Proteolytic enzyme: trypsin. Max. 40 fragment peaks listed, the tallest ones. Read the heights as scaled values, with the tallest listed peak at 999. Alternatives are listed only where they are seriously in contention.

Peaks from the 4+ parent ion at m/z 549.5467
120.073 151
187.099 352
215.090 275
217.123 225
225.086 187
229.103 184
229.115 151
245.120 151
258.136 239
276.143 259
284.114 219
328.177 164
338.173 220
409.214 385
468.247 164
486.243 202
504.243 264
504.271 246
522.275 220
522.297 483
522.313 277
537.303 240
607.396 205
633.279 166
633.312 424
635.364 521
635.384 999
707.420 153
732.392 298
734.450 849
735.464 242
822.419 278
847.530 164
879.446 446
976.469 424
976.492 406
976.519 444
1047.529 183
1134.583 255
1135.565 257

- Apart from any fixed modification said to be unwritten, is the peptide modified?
  No modification to report.

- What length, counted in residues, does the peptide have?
  Residues: 20.

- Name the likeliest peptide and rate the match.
  SHIALLVLDVSAPFVELDEK
Probability correct: 99%
Lower-ranked matches: none found

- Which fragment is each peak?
  int LD 229.115, b4 409.214, y4 504.271, b5 522.297, b10-H2O²⁺ 522.313, y5 633.312, b6 635.384, y6 732.392, b7 734.450, b8 847.530, y7 879.446, y8 976.492, y9 1047.529, y10 1134.583

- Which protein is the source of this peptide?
  GTPase Der (der, O25505, Helicobacter pylori), residues 278 to 297.